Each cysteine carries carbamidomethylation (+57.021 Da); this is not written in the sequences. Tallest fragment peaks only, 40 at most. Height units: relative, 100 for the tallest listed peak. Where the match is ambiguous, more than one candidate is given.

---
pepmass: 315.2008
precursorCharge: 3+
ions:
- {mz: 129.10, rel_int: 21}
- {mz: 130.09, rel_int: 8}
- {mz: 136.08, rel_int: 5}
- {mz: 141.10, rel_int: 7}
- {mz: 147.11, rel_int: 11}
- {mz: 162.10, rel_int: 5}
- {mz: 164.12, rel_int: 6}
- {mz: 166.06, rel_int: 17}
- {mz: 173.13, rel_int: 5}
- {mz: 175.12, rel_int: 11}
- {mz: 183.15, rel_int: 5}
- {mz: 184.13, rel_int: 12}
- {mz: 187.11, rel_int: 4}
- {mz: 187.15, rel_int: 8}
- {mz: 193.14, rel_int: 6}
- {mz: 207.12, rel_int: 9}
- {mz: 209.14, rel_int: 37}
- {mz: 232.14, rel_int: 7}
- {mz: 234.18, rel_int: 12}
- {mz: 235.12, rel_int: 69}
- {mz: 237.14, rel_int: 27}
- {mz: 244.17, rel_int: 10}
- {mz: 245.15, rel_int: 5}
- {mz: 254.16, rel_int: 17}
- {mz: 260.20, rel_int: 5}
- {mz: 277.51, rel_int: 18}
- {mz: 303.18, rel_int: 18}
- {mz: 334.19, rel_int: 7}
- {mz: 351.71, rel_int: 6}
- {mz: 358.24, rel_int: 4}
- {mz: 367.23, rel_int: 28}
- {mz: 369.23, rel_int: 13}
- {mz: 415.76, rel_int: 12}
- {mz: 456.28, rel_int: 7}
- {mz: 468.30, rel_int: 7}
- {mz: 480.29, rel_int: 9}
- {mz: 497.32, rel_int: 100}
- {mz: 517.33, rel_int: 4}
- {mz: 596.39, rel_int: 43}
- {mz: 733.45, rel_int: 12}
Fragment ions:
y1: 147.11
y2: 244.17
y4: 497.32
y5: 596.39
y6: 733.45
y6²⁺: 367.23
y6³⁺: 245.15
y7²⁺: 415.76
y7³⁺: 277.51
y1-H2O: 129.10
y1-NH3: 130.09
y4-NH3: 480.29
a2: 183.15
internal-PHV: 334.19
Proposed sequence: LPHVPRPK (99%)
Mods: none; Formula: C44H74N14O9; Monoisotopic mass: 942.5763 Da; Mass error: +4.5 ppm; Explained intensity: 47%; Bond coverage: 6 of 7; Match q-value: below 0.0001; From protein: Large ribosomal subunit protein uL1x (RPL10AC, P59231); Species: Arabidopsis thaliana

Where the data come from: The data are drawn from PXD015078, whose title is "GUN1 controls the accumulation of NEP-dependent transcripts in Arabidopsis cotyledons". Taxon: Arabidopsis thaliana. Recorded for this sample: strain: Col-0; genotype: wild type; material: seedlings (cotyledons); treatment: lincomycin; time: 6 days after sowing; extract: soluble protein fraction. For digestion, trypsin was used. Instrument for these spectra: Q Exactive.